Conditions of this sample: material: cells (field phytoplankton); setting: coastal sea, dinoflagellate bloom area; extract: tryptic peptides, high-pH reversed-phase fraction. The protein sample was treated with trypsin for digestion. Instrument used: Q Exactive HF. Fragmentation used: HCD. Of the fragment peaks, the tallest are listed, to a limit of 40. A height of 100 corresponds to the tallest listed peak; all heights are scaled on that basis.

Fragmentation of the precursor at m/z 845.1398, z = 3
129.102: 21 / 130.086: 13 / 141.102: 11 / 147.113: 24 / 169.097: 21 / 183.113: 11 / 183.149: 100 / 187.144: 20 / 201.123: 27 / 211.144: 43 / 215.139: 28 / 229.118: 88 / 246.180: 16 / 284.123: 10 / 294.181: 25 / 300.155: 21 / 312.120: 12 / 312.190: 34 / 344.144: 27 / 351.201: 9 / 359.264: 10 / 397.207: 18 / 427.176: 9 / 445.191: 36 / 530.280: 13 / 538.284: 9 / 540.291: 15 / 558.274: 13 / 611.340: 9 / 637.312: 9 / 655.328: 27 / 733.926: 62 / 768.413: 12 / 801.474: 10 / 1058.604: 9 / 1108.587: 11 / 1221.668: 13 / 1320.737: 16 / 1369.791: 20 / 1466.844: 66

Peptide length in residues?
It contains 23 residues.

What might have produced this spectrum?
LDAPITLDDIPPTLEKLEAELVK
Confidence: confident

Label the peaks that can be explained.
147.113: y1+, 246.180: y2+, 359.264: y3+, 801.474: y7+, 1058.604: y9+, 1369.791: y12+, 1466.844: y13+, 733.926: y13++, 229.118: b2+, 300.155: b3+, 397.207: b4+, 611.340: b6+, 129.102: y1-H2O+, 130.086: y1-NH3+, 201.123: a2+, 141.102: AP-CO internal, 169.097: AP internal, 183.149: PI-CO internal, 187.144: IT-CO internal, 211.144: PI internal, 215.139: IT internal, 284.123: DAP internal, 294.181: PIT-H2O internal, 312.190: PIT internal, 344.144: LDD internal, 445.191: TLDD internal, 538.284: PPTLE internal, 655.328: PITLDD internal

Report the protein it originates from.
Nuclear segregation protein (PCOR1329_LOCUS48721, A0ABN9UJS8, Prorocentrum cordatum), residues 399 to 421.

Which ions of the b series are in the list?
b2, b3, b4 and b6.

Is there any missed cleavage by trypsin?
Yes, 1: after K16.

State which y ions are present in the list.
y1, y2, y3, y7, y9, y12 and y13.